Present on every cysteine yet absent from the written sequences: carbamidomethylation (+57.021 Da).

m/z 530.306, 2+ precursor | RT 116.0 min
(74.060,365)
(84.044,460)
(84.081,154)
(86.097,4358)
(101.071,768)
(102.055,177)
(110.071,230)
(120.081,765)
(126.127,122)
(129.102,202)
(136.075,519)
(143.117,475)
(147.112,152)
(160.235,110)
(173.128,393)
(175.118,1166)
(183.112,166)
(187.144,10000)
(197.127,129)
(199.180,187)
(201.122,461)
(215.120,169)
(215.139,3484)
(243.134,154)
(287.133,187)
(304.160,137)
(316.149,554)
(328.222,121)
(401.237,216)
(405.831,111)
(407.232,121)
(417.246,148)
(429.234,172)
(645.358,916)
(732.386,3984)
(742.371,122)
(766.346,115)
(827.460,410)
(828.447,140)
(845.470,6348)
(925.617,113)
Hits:
1. TLLSDLIER	high
Modifications: none
Molecular formula: C46H82N12O16
Cleavages seen: 6 of 8
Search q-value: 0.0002
Protein match: PLXNA (MEDL_1020, A0A8S3PQ76)
Residues: 991-999
Organism: Mytilus edulis
Fragment assignments:
187.144,a2
845.470,y7
86.097,imm L/I
732.386,y6
215.139,b2
175.118,y1
645.358,y5
316.149,int. LSD
201.122,int. LS
84.044,imm E-H2O
827.460,y7-H2O
173.128,int. LS-CO
74.060,a1
287.133,y2-NH3
102.055,imm E
429.234,int. LLSD
183.112,int. LS-H2O
243.134,int. IE
417.246,y3
828.447,y7-NH3
304.160,y2
197.127,b2-H2O
328.222,b3

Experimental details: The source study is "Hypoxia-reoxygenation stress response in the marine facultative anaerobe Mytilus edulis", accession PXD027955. Origin (species): Mytilus edulis. Protease: trypsin. Analysis was carried out on Q Exactive.